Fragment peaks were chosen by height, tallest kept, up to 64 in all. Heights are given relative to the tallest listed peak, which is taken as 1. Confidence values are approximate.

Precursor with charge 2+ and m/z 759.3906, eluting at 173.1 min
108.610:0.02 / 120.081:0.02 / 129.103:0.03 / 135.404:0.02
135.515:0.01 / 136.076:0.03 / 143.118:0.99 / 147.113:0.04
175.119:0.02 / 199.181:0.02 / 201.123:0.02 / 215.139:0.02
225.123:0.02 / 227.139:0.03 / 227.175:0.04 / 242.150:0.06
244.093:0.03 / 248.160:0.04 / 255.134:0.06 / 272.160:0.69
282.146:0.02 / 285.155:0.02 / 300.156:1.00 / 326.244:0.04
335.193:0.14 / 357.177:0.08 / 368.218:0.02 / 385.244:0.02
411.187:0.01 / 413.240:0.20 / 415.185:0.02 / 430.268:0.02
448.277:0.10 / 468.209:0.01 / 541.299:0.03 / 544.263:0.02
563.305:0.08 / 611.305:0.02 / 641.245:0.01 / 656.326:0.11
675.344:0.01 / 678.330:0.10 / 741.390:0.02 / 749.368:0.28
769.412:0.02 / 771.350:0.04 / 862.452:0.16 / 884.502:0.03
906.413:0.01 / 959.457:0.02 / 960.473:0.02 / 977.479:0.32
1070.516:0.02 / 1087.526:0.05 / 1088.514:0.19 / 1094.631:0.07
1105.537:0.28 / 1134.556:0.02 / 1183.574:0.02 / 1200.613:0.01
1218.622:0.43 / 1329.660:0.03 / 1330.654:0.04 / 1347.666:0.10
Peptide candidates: {"(cam)-LEIQDIADDISTK": 0.75}
Precursor neutral mass: 1516.767 Da
What each peak is: 129.103 -> y1-H2O, 143.118 -> a1, 147.113 -> y1, 201.123 -> internal IS, 242.150 -> internal IQ, 244.093 -> internal QD, 248.160 -> y2, 272.160 -> a2, 282.146 -> b2-H2O, 300.156 -> b2, 335.193 -> y3, 357.177 -> internal IQD, 385.244 -> a3, 413.240 -> b3, 415.185 -> internal DIAD, 430.268 -> y4-H2O, 448.277 -> y4, 541.299 -> b4, 544.263 -> y10-H2O^2+, 563.305 -> y5, 656.326 -> b5, 678.330 -> y6, 749.368 -> y7, 769.412 -> b6, 862.452 -> y8, 977.479 -> y9, 1087.526 -> y10-H2O, 1088.514 -> y10-NH3, 1105.537 -> y10, 1183.574 -> b10, 1200.613 -> y11-H2O, 1218.622 -> y11, 1329.660 -> y12-H2O, 1330.654 -> y12-H2O isotope, 1347.666 -> y12

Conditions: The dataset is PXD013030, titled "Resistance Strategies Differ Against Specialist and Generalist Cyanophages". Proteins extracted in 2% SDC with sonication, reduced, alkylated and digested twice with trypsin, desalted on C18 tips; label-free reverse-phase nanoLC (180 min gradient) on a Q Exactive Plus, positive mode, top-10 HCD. Conditions of this sample: organism: Synechococcus; treatment: cyanophage infection. Digestion enzyme: trypsin. The spectra were recorded with HCD fragmentation.